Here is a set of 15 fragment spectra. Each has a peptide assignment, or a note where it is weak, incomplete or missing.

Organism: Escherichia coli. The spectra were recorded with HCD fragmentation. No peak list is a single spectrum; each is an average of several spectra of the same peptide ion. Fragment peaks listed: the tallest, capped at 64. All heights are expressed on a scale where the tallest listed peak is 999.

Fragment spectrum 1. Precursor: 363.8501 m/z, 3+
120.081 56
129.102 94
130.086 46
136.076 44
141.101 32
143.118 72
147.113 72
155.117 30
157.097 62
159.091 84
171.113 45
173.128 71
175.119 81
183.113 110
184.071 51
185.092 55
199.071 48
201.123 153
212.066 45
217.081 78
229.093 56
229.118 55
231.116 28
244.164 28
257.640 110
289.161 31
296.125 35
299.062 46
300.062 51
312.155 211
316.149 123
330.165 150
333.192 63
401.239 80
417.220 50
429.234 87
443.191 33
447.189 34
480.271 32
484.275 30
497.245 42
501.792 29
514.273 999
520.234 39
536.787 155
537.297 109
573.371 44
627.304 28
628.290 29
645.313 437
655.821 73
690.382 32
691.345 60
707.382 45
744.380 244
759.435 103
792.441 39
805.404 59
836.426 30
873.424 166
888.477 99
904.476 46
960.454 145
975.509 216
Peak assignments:
  173.128 a2
  175.119 y1
  183.113 b2-18
  201.123 b2
  257.640 y6^2
  289.161 y3
  312.155 b3-18
  316.149 int(SEV)
  330.165 b3
  401.239 a4
  417.220 y5
  429.234 b4
  497.245 y6-17
  514.273 y6
Candidate: LSEVM(+15.99)PGAGGR - 99%
Intensity explained: 39%; Cleavages seen: 7 of 10; Taxon: Escherichia coli

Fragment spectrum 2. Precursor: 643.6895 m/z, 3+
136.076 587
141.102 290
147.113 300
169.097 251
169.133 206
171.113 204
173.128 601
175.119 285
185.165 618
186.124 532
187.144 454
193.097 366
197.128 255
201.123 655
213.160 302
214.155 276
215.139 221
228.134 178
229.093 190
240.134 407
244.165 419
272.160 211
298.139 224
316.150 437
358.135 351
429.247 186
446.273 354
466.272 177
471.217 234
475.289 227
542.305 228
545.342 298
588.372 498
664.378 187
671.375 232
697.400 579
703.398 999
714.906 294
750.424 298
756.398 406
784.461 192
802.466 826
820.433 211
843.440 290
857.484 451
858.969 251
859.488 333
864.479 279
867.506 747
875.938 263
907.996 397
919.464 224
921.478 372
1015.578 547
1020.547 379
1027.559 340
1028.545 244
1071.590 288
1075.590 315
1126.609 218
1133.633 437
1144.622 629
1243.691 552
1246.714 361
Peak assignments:
  147.113 y1
  173.128 a2
  201.123 b2
  298.139 b3-18
  316.150 b3
  475.289 y4
  588.372 y5
  703.398 y6
  784.461 y7-18
  802.466 y7
  1015.578 y10
  1126.609 y11-18
  1144.622 y11
  1243.691 y12
Candidate: LSDLAK(+58.01)VEGGVVDLNTLK - 99%
Intensity explained: 30%; Cleavages seen: 10 of 17; Taxon: Escherichia coli

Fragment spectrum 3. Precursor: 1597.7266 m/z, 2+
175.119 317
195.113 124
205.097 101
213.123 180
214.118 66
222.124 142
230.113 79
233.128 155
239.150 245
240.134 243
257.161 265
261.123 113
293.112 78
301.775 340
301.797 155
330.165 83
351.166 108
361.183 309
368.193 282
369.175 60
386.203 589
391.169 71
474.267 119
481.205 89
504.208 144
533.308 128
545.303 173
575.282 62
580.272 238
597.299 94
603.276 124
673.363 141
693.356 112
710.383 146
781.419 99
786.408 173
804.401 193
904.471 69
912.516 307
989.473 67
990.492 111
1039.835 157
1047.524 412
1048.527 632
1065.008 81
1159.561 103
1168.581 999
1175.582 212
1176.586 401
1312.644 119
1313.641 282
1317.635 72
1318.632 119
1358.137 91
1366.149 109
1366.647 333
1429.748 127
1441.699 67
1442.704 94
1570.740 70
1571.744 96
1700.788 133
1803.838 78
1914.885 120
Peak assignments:
  175.119 y1
  239.150 b2-18
  240.134 b2-17
  257.161 b2
  361.183 y3
  368.193 b3-18
  369.175 b3-17
  386.203 b3
  474.267 y4
  504.208 int(PYEN)
  545.303 y5
  603.276 int(PYENV)
  673.363 y6
  804.401 y7
  1047.524 y10
  1175.582 y11
  1312.644 y12
Candidate: KQEPYENVT(+79.97)LDVEEQHQGSVMQALGER - 80%; or KQEPY(+79.97)ENVTLDVEEQHQGSVMQALGER - 5%
Localization is not certain.
Taxon: Escherichia coli

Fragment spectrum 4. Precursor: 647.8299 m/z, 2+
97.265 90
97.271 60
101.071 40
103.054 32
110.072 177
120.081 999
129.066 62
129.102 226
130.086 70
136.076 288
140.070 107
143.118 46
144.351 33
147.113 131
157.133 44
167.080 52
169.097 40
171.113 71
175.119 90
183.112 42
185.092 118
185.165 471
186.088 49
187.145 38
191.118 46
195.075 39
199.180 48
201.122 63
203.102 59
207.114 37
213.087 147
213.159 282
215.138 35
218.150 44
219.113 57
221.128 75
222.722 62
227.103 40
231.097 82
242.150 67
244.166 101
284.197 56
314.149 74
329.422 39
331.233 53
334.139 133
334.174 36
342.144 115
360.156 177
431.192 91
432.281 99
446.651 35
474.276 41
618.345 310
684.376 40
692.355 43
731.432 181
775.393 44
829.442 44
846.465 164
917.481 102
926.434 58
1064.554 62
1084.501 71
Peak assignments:
  120.081 imm. F
  129.102 y1-18
  130.086 y1-17
  143.118 int(IG-28)
  147.113 y1
  171.113 int(IG)
  187.145 int(TL-28)
  191.118 int(FA-28)
  201.122 y2-17
  203.102 a2
  213.087 b2-18
  215.138 int(TL)
  218.150 y2
  219.113 int(FA)
  231.097 b2
  331.233 y3
  334.139 int(FAD)
  360.156 b3-18
  431.192 b4-18
  432.281 y4
  618.345 y6
  731.432 y7
  846.465 y8
  1064.554 y10
Candidate: ETFADIGQ(+0.98)TLAK - 99%
Intensity explained: 50%; Cleavages seen: 8 of 11; Taxon: Escherichia coli

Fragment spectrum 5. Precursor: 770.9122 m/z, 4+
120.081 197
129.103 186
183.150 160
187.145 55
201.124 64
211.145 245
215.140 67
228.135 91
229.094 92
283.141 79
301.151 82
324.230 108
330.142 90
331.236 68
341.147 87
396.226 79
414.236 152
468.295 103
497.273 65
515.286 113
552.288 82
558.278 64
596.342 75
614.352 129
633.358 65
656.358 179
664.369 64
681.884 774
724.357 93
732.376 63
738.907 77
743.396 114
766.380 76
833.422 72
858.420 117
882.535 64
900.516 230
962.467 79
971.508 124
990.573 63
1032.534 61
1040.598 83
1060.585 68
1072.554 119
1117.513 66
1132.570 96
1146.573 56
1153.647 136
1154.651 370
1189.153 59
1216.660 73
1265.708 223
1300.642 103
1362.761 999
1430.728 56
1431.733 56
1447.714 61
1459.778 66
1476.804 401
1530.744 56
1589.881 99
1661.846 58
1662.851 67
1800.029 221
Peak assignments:
  120.081 imm. F
  129.103 y1-18
  183.150 int(PI-28)
  187.145 a2
  201.124 int(SL)
  211.145 int(PI)
  215.140 b2
  228.135 int(IN)
  229.094 int(NGG)
  324.230 int(PII)
  330.142 int(TNGG)
  331.236 y3
  468.295 y4
  497.273 int(PQSAI)
  633.358 y12^2
  656.358 y6
  681.884 y13^2
  738.907 y14^2
  833.422 b9
  882.535 y8
  900.516 y17^2
  1040.598 y10
  1265.708 y12
  1362.761 y13
  1459.778 y14-17
  1476.804 y14
  1589.881 y15
  1800.029 y17
Candidate: ITNGGVFGSLM(+15.99)STPIINPPQSAILGMHAIK - 90%
Intensity explained: 61%; Cleavages seen: 12 of 29; Taxon: Escherichia coli

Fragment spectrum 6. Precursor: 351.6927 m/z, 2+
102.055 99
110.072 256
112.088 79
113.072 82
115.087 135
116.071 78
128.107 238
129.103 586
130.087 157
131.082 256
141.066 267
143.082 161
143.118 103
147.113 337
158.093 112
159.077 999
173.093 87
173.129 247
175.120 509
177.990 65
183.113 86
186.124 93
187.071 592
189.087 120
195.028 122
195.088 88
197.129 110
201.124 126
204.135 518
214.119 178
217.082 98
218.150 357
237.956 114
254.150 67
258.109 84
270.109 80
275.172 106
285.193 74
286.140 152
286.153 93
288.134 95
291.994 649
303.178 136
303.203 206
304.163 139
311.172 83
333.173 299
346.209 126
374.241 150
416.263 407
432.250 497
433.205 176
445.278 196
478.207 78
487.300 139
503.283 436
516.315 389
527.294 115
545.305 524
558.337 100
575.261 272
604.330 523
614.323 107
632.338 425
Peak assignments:
  129.103 y1-18
  130.087 y1-17
  147.113 y1
  159.077 a2
  186.124 y2-18
  187.071 b2
  204.135 y2
  214.119 int(AAA)
  258.109 b3
  285.193 y3-18
  303.203 y3
  374.241 y4
  445.278 y5
  516.315 y6
Candidate: DAAAAVGK - 85%; or DAAVAAGK - 5%
Intensity explained: 32%; Cleavages seen: 6 of 7

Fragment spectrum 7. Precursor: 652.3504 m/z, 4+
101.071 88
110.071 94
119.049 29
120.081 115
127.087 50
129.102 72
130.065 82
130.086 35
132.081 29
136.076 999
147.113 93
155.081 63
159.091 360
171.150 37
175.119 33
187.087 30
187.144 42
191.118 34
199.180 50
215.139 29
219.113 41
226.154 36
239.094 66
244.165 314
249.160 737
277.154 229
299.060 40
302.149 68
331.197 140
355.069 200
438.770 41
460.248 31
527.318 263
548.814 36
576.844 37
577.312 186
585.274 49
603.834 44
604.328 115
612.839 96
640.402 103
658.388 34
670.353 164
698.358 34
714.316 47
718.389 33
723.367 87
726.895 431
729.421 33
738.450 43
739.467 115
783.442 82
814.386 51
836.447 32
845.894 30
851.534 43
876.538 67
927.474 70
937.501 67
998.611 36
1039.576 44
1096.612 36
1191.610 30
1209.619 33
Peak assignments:
  101.071 imm. Q
  110.071 imm. H
  129.102 y1-18
  130.086 y1-17
  136.076 imm. Y
  147.113 y1
  226.154 y2-18
  244.165 y2
  249.160 int(YL-28)
  277.154 int(YL)
  331.197 y3
  438.770 y8^2
  527.318 y5
  548.814 y10^2
  603.834 y11-18^2
  604.328 y11-17^2
  612.839 y11^2
  640.402 y6
  670.353 y12^2
  718.389 y13-17^2
  726.895 y13^2
  739.467 y7
  783.442 y14^2
  876.538 y8
  1096.612 y10
Candidate: PSYRVM(+15.99)KYLLDQGYHVIPVSPK - 99%
Intensity explained: 65%; Cleavages seen: 12 of 21; Taxon: Escherichia coli

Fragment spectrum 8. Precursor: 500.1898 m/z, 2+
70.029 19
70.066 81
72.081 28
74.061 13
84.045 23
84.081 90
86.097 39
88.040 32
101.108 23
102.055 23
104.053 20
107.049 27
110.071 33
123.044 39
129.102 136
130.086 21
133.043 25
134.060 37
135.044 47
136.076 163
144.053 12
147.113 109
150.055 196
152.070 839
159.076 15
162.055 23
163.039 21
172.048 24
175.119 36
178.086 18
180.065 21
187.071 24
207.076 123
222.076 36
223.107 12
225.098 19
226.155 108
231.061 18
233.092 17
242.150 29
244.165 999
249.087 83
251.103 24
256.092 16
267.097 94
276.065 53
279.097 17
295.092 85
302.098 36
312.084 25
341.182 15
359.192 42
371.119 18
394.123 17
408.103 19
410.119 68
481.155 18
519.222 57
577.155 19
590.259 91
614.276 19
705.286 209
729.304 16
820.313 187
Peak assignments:
  70.066 imm. P
  84.081 imm. K-17
  88.040 imm. D
  101.108 imm. K
  129.102 y1-18
  130.086 y1-17
  133.043 imm. C(cam)
  136.076 imm. Y
  147.113 y1
  152.070 a1
  159.076 int(DA-28)
  187.071 int(DA)
  226.155 y2-18
  231.061 int(DD)
  244.165 y2
  267.097 a2
  276.065 int(C(+57.02)D)
  295.092 b2
  302.098 int(DDA)
  341.182 y3-18
  359.192 y3
  410.119 b3
  481.155 b4
  519.222 y4
  590.259 y5
  705.286 y6
  820.313 y7
Candidate: Y(+15.99)DDAC(+57.02)DPK - 99%
Intensity explained: 75%; Cleavages seen: 7 of 7

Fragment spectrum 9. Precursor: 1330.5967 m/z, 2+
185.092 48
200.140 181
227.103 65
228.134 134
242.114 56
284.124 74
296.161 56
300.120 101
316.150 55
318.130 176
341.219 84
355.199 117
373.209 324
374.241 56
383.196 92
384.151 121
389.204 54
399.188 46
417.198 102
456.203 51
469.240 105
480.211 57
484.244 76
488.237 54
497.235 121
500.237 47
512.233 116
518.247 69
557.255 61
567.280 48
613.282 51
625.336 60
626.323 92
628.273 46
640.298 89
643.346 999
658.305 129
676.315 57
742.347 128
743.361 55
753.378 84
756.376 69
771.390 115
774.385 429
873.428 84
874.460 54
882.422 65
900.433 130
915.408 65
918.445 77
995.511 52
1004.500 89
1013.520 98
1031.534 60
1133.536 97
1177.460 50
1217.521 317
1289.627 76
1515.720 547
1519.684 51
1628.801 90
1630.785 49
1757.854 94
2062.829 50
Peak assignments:
  355.199 y3-18
  373.209 y3
  488.237 y4
  915.408 y7
  1217.521 y20^2
  1630.785 b14
Candidate: LIPPTMWGYNDDVQDYTYDPEK - 60%

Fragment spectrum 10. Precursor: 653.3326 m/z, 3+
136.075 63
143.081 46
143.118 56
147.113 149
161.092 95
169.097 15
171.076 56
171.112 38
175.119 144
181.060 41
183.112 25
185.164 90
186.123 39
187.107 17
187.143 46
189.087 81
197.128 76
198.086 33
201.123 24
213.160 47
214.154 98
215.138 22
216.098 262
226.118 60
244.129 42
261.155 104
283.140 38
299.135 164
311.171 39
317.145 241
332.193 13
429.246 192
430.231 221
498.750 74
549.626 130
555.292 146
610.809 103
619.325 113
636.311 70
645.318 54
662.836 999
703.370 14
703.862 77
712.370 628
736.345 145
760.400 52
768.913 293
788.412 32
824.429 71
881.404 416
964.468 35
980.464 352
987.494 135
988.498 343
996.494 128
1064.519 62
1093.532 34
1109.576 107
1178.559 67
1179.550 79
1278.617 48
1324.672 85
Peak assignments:
  147.113 y1
  161.092 a2
  171.076 b2-18
  189.087 b2
  244.129 y2-17
  261.155 y2
  299.135 b3-18
  317.145 b3
  332.193 y3
  429.246 y4
  430.231 b4
Candidate: TSQLVSQIC(+114.04)NMPIPANK - 90%
Intensity explained: 18%; Cleavages seen: 7 of 16; Taxon: Escherichia coli

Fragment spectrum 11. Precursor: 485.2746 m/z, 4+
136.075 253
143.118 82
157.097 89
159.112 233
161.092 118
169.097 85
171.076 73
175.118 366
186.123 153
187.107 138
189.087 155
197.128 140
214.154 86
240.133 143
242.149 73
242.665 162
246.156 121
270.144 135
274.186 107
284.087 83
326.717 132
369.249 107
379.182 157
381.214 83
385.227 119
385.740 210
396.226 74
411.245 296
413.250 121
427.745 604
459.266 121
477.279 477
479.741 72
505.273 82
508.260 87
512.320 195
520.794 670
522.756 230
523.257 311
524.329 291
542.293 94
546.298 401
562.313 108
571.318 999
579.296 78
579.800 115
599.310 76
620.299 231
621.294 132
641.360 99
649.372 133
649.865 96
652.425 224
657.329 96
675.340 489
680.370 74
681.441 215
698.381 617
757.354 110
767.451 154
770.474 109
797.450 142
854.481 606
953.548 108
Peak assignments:
  157.097 b1
  159.112 int(SV-28)
  161.092 int(TS-28)
  169.097 int(SV-18)
  171.076 int(TS-18)
  175.118 y1
  186.123 int(KG)
  187.107 int(SV)
  189.087 int(TS)
  274.186 y2
  326.717 y5^2
  381.214 y10^3
  396.226 b4-17
  411.245 y3
  413.250 b4
  427.745 y7^2
  477.279 y8^2
  512.320 b5
  520.794 y9^2
  524.329 y4
  562.313 y10-18^2
  571.318 y10^2
  641.360 b6
  652.425 y5
  680.370 b7-18
  698.381 b7
  767.451 y6
  797.450 b8
  854.481 y7
  953.548 y8
Candidate: (+57.02)-VAKGVEGVTSVSDKLHVR - 85%; or VAK(+57.02)GVEGVTSVSDKLHVR - 10%
Localization is not certain.
Intensity explained: 60%; Cleavages seen: 15 of 17; Taxon: Escherichia coli

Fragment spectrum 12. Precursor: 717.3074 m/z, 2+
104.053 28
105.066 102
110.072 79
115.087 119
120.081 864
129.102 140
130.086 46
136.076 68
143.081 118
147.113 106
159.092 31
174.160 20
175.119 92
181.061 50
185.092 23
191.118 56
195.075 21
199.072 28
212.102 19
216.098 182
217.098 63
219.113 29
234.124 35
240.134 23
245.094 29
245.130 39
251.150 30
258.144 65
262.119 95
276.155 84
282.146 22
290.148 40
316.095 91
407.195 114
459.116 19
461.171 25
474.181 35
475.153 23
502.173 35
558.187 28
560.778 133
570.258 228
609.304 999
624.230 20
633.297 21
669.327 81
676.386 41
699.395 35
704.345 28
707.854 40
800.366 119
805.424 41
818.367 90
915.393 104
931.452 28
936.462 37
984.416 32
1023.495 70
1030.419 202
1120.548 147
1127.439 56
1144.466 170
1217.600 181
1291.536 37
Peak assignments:
  104.053 imm. M
  115.087 a2
  120.081 imm. F
  129.102 y1-18
  130.086 y1-17
  136.076 imm. Y
  143.081 b2
  147.113 y1
  191.118 int(AF-28)
  219.113 int(AF)
  258.144 y2-18
  276.155 y2
  290.148 b3
  407.195 y3
  570.258 y4
  669.327 y5
  800.366 y6
  915.393 y7
  1127.439 y9-17
  1144.466 y9
  1291.536 y10
Candidate: AAFS(+27.99)NDMVYMEK - 98%
Intensity explained: 44%; Cleavages seen: 9 of 11; Taxon: Escherichia coli

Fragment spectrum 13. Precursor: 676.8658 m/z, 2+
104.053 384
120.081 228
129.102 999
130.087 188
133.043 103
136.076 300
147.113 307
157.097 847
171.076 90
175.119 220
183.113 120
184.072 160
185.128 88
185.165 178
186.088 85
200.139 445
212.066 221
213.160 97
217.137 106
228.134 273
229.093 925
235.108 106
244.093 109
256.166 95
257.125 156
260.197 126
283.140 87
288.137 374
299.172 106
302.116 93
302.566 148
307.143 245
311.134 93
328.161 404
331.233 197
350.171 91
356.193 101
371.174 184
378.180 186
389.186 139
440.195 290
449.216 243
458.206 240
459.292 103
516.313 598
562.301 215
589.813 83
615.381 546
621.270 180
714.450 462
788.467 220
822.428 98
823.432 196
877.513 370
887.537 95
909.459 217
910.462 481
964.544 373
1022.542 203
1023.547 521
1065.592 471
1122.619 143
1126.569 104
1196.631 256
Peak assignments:
  104.053 imm. M
  129.102 a1
  130.087 y1-17
  136.076 imm. Y
  147.113 y1
  157.097 b1
  185.128 int(AL)
  186.088 int(GQ)
  256.166 int(VVG)
  257.125 int(GQA)
  260.197 y2
  288.137 b2
  331.233 y3
  350.171 int(SYV)
  356.193 int(VGQA)
  371.174 b3-18
  389.186 b3
  458.206 b4-18
  459.292 y4
  516.313 y5
  589.813 y11-18^2
  615.381 y6
  621.270 b5-18
  714.450 y7
  877.513 y8
  964.544 y9
  1065.592 y10
  1196.631 y11
Candidate: (+43.01)-IMTSYVVGQALK - 99%
Intensity explained: 52%; Cleavages seen: 11 of 11; Taxon: Escherichia coli

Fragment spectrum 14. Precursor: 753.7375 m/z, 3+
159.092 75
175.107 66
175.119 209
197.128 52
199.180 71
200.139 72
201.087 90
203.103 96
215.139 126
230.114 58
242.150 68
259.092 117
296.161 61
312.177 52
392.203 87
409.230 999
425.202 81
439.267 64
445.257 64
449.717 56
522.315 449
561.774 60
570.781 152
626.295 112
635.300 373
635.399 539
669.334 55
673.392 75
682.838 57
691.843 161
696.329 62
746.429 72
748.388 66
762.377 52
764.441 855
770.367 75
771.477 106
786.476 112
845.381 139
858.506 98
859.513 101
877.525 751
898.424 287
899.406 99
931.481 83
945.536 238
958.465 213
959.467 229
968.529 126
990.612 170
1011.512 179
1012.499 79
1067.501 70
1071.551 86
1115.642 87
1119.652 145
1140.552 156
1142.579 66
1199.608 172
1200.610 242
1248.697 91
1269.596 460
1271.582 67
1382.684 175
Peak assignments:
  175.107 a2
  175.119 y1
  197.128 int(TL-18)
  203.103 b2
  215.139 int(TL)
  242.150 int(LQ)
  259.092 int(EE)
  312.177 y2
  392.203 y3-17
  409.230 y3
  439.267 y7^2
  449.717 b8^2
  522.315 y4
  561.774 b10-18^2
  570.781 b10^2
  626.295 b11-18^2
  635.300 b11^2
  635.399 y5
  682.838 b12-18^2
  691.843 b12^2
  746.429 y6-18
  748.388 b13^2
  764.441 y6
  770.367 b7
  859.513 y7-18
  877.525 y7
  898.424 b8
  990.612 y8
  1011.512 b9
  1012.499 b9 iso1
  1119.652 y9
  1140.552 b10
  1248.697 y10
  1269.596 b11
  1382.684 b12
Candidate: TTN(+0.98)THTLQIEEILELLPHR - 80%; or TTNTHTLQ(+0.98)IEEILELLPHR - 15%
Localization is not certain.
Taxon: Escherichia coli

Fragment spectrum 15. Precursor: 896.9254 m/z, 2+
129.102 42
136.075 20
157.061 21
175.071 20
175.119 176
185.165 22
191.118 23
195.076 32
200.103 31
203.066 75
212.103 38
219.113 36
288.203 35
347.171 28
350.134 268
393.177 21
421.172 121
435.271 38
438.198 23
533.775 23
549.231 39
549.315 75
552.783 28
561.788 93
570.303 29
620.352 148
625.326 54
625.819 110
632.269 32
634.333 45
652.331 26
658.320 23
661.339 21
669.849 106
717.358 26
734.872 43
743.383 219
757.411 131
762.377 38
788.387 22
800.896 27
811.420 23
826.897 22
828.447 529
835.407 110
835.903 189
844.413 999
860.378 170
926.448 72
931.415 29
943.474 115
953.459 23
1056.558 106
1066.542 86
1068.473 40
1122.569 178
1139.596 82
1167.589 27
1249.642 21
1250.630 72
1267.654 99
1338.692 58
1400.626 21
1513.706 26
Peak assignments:
  175.071 a2
  175.119 y1
  191.118 int(FA-28)
  200.103 int(AQ)
  203.066 b2
  219.113 int(FA)
  288.203 y2
  347.171 int(FAQ)
  350.134 b3
  393.177 a4
  421.172 b4
  435.271 y3
  549.231 b5
  549.315 y4
  620.352 y5
  757.411 y6
  811.420 y7-17
  828.447 y7
  926.448 y8-17
  943.474 y8
  1056.558 y9
Candidate: SDFAQM(+57.02)LDAHANFLR - 99%
Intensity explained: 38%; Cleavages seen: 13 of 14; Taxon: Escherichia coli